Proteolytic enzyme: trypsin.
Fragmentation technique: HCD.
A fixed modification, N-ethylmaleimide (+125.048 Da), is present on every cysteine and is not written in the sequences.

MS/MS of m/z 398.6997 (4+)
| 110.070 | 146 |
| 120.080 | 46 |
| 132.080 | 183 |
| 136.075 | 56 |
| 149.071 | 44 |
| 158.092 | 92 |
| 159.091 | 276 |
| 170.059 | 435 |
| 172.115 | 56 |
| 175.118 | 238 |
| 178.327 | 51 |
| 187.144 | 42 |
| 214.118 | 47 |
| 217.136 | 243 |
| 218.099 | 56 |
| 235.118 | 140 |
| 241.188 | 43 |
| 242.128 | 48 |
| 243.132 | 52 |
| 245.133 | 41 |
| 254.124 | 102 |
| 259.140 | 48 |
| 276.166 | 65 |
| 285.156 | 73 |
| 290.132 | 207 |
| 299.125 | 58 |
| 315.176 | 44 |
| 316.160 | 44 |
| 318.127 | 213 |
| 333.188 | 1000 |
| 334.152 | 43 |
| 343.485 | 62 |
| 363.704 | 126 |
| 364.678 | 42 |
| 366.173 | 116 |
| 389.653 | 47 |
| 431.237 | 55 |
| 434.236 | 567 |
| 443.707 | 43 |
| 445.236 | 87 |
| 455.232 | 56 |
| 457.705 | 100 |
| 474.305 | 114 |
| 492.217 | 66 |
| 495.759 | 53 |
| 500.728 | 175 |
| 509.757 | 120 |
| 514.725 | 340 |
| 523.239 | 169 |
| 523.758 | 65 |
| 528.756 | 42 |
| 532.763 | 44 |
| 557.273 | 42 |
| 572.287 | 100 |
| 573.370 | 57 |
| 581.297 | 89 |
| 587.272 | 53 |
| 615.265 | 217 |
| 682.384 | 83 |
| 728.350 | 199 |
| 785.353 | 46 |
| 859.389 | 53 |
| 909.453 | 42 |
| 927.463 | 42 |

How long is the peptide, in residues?
13 amino acid residues.

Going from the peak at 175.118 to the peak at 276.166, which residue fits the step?
The spacing of 101.048 matches threonine (T), whose residue mass is 101.048.

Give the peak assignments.
m/z 175.12: y1
m/z 276.17: y2
m/z 333.19: y3
m/z 434.24: y4
m/z 927.46: y8
m/z 532.76: y9++
m/z 581.30: y10++
m/z 318.13: b2
m/z 523.24: b8++
m/z 158.09: y1-NH3
m/z 259.14: y2-NH3
m/z 315.18: y3-H2O
m/z 316.16: y3-NH3
m/z 909.45: y8-H2O
m/z 455.23: y8-H2O++
m/z 523.76: y9-H2O++
m/z 572.29: y10-H2O++
m/z 514.73: b8-NH3++
m/z 290.13: a2
m/z 217.14: internal-MI-CO
m/z 235.12: internal-PH
m/z 245.13: internal-MI
m/z 615.27: internal-PHHEN
m/z 728.35: internal-PHHENL
m/z 110.07: Imm-H
m/z 159.09: Imm-W

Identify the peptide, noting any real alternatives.
1. WMIPHHENLTGTR (secure, 99%)

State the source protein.
NADH dehydrogenase [ubiquinone] 1 alpha subcomplex subunit (RHTO0S_05e04170g, A0A061ATM2, Rhodotorula toruloides), residues 105 to 117; the same sequence is also encoded elsewhere (other genes: 1).